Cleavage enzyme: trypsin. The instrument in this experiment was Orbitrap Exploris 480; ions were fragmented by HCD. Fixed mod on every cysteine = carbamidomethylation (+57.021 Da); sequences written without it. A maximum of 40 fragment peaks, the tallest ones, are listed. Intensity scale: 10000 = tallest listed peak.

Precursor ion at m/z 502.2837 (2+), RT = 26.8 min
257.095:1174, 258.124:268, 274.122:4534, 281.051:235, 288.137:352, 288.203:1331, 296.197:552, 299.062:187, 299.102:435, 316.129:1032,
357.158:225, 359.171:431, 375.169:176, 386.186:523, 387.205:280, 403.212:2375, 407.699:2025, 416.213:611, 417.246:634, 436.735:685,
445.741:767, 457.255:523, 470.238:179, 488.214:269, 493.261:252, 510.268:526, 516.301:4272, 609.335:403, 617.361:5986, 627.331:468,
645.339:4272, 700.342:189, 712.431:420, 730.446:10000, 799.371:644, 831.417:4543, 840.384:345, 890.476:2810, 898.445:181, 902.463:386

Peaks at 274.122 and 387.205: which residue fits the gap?
The gap amounts to 113.083; the matching residue is leucine or isoleucine (L/I) at residue mass 113.084.

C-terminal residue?
Arginine, symbol R.

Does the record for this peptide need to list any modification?
Negative.

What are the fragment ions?
288.203 y2 +LR | 417.246 y3 +E | 617.361 y5 +TV | 730.446 y6 +L | 890.476 y7 +C | 445.741 y7++ | 274.122 b2 +LC | 387.205 b3 +L | 712.431 y6-H2O | 436.735 y7-H2O++ | 470.238 b4-H2O | 357.158 int(CLT-H2O) | 375.169 int(CLT)

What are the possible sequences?
LCLTVELR - 0.99
Probable co-eluting peptide: TAWELPMR, charge 2, m/z 502.26; its peaks: 359.171 b3 | 403.212 y3 | 488.214 b4 | 645.339 y5 | 831.417 y6